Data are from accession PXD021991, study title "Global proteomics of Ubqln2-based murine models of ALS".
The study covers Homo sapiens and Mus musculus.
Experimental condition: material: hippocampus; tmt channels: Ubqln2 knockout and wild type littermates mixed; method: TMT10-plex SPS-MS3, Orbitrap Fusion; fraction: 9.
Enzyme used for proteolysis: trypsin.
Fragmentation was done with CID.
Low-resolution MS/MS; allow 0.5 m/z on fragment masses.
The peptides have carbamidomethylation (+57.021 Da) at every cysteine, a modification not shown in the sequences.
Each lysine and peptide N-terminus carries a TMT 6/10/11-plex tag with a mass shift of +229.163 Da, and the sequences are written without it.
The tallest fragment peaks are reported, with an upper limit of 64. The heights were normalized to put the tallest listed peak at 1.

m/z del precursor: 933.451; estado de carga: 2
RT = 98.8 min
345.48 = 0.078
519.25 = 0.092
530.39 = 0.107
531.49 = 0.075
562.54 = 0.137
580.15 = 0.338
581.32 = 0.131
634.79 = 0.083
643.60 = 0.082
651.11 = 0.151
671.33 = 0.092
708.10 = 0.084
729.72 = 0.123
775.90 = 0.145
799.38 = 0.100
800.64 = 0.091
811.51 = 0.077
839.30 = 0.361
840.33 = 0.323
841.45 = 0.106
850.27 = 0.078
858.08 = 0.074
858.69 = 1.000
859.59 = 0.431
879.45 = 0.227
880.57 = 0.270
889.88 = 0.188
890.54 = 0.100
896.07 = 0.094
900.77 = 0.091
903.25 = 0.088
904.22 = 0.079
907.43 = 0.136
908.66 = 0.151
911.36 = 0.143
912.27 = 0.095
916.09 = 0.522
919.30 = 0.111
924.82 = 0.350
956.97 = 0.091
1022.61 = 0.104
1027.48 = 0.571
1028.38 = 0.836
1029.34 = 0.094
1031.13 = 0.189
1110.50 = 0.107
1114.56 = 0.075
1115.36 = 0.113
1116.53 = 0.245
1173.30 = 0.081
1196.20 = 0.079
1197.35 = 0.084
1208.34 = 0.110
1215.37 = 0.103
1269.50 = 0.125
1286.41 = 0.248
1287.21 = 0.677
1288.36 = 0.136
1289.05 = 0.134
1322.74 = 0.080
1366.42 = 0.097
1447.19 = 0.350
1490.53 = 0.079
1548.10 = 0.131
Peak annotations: y4 = 580.15, y5 = 651.11, y7 = 839.30, b5 = 671.33, b6 = 799.38, b8 = 1027.48, b9 = 1114.56, b11 = 1286.41, b7-NH3 = 911.36, b11-NH3 = 1269.50, a4 = 530.39, y4 isotope = 581.32, b7-NH3 isotope = 912.27
Match: AAEGIQEVSTACTWN
Match probability: 0.99
Other candidates: none in contention
Mods: only the fixed ones | Chemical formula: C76[13C]4H125N20[15N]O28S | Calculated mass: 1864.8828 Da | Explained intensity: 21% | Cleavages seen: 6 of 14 | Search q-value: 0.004 | From protein: Alpha-1-syntrophin (Snta1, Q61234) | Protein positions: 401-415 | Protein's organism: Mus musculus | Measured neutral mass: 1864.887 Da